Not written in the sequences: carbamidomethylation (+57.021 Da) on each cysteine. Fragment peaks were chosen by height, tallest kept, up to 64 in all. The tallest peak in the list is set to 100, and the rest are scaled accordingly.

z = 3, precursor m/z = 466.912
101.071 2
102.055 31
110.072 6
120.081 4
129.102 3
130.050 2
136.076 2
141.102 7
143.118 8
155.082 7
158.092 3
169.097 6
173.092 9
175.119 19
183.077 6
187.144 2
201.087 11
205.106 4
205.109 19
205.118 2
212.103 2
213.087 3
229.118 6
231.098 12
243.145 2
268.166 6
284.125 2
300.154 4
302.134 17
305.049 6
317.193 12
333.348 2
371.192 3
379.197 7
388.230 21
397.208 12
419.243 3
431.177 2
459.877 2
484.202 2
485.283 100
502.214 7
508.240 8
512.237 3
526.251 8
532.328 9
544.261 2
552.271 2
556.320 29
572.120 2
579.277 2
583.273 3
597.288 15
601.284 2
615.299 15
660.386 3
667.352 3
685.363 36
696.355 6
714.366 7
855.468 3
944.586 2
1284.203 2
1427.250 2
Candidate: EAITEAVEAPAAAR
Confidence in the match: probable, 95%
Other possibilities: n/a
Mods: none; Molecular formula: C59H99N17O22; Theoretical neutral mass: 1397.7151 Da; Intensity explained: 75%; Source protein: Zinc finger CCCH-type with G patch domain-containing protein (ZGPAT, Q8N5A5); Residues: 84-97; Species: Homo sapiens; Neutral mass: 1397.714 Da; Residues whose order the peaks leave open: E1-A2, I3-E5
Peak assignments: 102.055 -> a1, 141.102 -> int AP-CO, 158.092 -> y1-NH3, 169.097 -> int AP, 173.092 -> a2, 175.119 -> y1, 183.077 -> b2-H2O, 201.087 -> b2, 213.087 -> int TE-H2O, 229.118 -> int VE, 231.098 -> int TE, 243.145 -> y5^2, 284.125 -> int TEA-H2O, 300.154 -> int EAV, 302.134 -> int TEA, 317.193 -> y3, 371.192 -> int AVEA, 388.230 -> y4, 397.208 -> b4-H2O, 485.283 -> y5, 526.251 -> b5-H2O, 544.261 -> b5, 556.320 -> y6, 597.288 -> b6-H2O, 615.299 -> b6, 667.352 -> y7-H2O, 685.363 -> y7, 696.355 -> b7-H2O, 714.366 -> b7, 855.468 -> y9

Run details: Sampled organism(s): Homo sapiens. U2OS cells expressing lysine-deficient tagged SUMO; SUMO conjugates purified, digested, SUMO-modified peptides enriched and analysed unfractionated and in fractions by nanoLC-MS/MS on a Q Exactive HF. The sample: strain: U2OS; material: cells; method: Q Exactive HF; fraction: F1. Digestion of the proteins employed trypsin. Tandem mass spectra were obtained by HCD.